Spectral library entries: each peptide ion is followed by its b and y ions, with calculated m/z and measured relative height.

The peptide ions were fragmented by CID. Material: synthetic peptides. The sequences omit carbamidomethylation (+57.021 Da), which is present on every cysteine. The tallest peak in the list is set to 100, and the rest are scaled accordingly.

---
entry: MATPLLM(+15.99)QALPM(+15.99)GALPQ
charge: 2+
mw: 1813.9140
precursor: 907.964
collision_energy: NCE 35
data:
  357.213: 6  # y3
  514.269: 3  # b5
  627.353: 2  # b6
  729.360: 100  # y7
  774.389: 8  # b7
  842.444: 21  # y8
  973.485: 15  # b9
  1041.540: 8  # y10
  1086.569: 71  # b10
  1188.575: 4  # y11
  1301.659: 4  # y12
  1330.657: 2  # b12
  1458.715: 8  # b14
  1511.796: 3  # y14
  1571.799: 61  # b15

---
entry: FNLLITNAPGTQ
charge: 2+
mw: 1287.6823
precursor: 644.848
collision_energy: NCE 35
data:
  262.119: 1  # b2
  375.203: 3  # b3
  402.198: 24  # y4
  473.235: 13  # y5
  488.287: 8  # b4
  587.278: 7  # y6
  601.371: 83  # b5
  688.326: 100  # y7
  702.419: 7  # b6
  801.410: 9  # y8
  816.461: 9  # b7
  887.499: 23  # b8
  914.494: 2  # y9
  1141.621: 6  # y11
  1142.620: 10  # b11

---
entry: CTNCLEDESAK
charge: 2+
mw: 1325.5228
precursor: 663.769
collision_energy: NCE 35
data:
  218.150: 3  # y2
  262.086: 22  # b2
  275.129: 2  # y5^2+
  305.182: 18  # y3
  376.129: 12  # b3
  434.225: 29  # y4
  476.208: 2  # y8^2+
  533.229: 10  # y9^2+
  536.159: 17  # b4
  549.251: 55  # y5
  583.753: 6  # y10^2+
  649.243: 12  # b5
  678.294: 74  # y6
  778.286: 11  # b6
  791.378: 59  # y7
  893.313: 17  # b7
  951.409: 48  # y8
  1022.355: 6  # b8
  1065.452: 100  # y9
  1109.387: 3  # b9
  1166.499: 6  # y10
  1180.425: 5  # b10

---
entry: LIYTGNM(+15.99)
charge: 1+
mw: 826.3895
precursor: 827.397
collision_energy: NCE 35
data:
  280.096: 6  # y2
  337.118: 11  # y3
  390.239: 2  # b3
  438.165: 47  # y4
  491.286: 8  # b4
  548.308: 7  # b5
  601.229: 100  # y5
  662.351: 34  # b6
  714.313: 4  # y6

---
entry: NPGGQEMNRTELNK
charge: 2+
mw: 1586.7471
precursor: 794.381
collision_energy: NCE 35
data:
  261.156: 6  # y2
  326.146: 1  # b4
  374.240: 10  # y3
  454.204: 2  # b5
  503.282: 3  # y4
  543.243: 1  # b10^2+
  567.782: 2  # y9^2+
  583.247: 5  # b6
  604.330: 5  # y5
  607.765: 9  # b11^2+
  631.812: 3  # y10^2+
  660.322: 20  # y11^2+
  664.307: 13  # b12^2+
  688.833: 87  # y12^2+
  714.288: 3  # b7
  721.328: 24  # b13^2+
  737.359: 100  # y13^2+
  760.431: 6  # y6
  828.331: 2  # b8
  874.474: 8  # y7
  984.432: 7  # b9
  1005.515: 14  # y8
  1085.479: 5  # b10
  1134.557: 10  # y9
  1214.522: 26  # b11
  1262.616: 3  # y10
  1319.637: 10  # y11
  1327.606: 22  # b12
  1376.659: 6  # y12
  1441.649: 7  # b13

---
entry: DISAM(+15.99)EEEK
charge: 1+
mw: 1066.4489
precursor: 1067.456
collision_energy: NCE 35
data:
  387.187: 10  # b4
  405.198: 6  # y3
  534.241: 21  # y4
  663.265: 11  # b6
  681.276: 17  # y5
  752.313: 20  # y6
  792.308: 22  # b7
  839.345: 69  # y7
  921.351: 37  # b8
  952.429: 100  # y8

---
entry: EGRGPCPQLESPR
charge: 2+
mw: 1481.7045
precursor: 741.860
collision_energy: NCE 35
data:
  272.172: 5  # y2
  329.142: 2  # b6^2+
  343.172: 11  # b3
  359.204: 31  # y3
  365.198: 2  # y6^2+
  400.194: 3  # b4
  441.698: 1  # b8^2+
  488.246: 7  # y4
  493.740: 11  # y8^2+
  497.247: 1  # b5
  498.240: 2  # b9^2+
  542.266: 2  # y9^2+
  562.761: 2  # b10^2+
  570.777: 3  # y10^2+
  601.330: 8  # y5
  648.828: 9  # y11^2+
  657.277: 7  # b6
  677.338: 100  # y12^2+
  729.389: 2  # y6
  826.442: 41  # y7
  882.389: 6  # b8
  986.472: 3  # y8
  995.473: 11  # b9
  1083.525: 14  # y9
  1124.515: 46  # b10
  1140.547: 41  # y10
  1211.547: 11  # b11
  1308.600: 3  # b12

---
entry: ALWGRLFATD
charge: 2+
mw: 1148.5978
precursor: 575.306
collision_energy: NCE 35
data:
  185.128: 3  # b2
  235.092: 18  # y2
  306.130: 15  # y3
  371.208: 5  # b3
  422.745: 2  # b7^2+
  428.229: 3  # b4
  453.198: 15  # y4
  458.264: 5  # b8^2+
  483.246: 100  # y8^2+
  508.787: 85  # b9^2+
  539.788: 8  # y9^2+
  566.282: 74  # y5
  584.330: 4  # b5
  697.414: 18  # b6
  722.383: 6  # y6
  779.405: 19  # y7
  844.483: 60  # b7
  915.520: 43  # b8
  965.484: 26  # y8
  1016.568: 3  # b9

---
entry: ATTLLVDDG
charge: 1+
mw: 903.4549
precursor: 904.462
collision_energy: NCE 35
data:
  387.224: 7  # b4
  405.162: 2  # y4
  500.308: 45  # b5
  518.246: 15  # y5
  599.376: 87  # b6
  631.330: 9  # y6
  714.403: 44  # b7
  732.377: 10  # y7
  829.430: 100  # b8
  833.425: 2  # y8